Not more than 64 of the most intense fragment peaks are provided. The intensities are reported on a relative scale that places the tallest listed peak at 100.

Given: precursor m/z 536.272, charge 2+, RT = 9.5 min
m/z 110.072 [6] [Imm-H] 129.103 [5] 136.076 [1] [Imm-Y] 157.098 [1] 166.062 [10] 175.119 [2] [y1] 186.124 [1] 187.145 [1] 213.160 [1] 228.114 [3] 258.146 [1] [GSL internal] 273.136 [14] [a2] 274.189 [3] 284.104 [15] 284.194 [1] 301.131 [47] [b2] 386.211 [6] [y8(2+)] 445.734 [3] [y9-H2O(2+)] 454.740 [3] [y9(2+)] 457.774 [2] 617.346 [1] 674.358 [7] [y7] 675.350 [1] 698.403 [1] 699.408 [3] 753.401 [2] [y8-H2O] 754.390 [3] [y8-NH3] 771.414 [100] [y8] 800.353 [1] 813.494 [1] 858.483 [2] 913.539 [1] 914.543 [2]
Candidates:
#1 YHPGGSLGQR (0.99)
Elemental formula: C46H70N16O14; Bonds covered: 4 of 9; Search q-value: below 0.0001; From protein: Carbohydrate isomerase, KpsF/GutQ family (DVU_0160, Q72FQ3); Position in protein: 191-200; Protein's organism: Nitratidesulfovibrio vulgaris; Measured neutral mass: 1070.529 Da; Residues whose order the peaks leave open: G4-Q9

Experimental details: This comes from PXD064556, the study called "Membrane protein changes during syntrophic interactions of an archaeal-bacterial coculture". Species in the dataset: Nitratidesulfovibrio vulgaris str. Hildenborough and Methanococcus maripaludis S2. Sample details: material: whole cells; medium: CCMA medium, anaerobic, 37 °C; time: stationary phase. Protease: trypsin. The mass spectrometer used was Orbitrap Exploris 480, with HCD as the fragmentation method.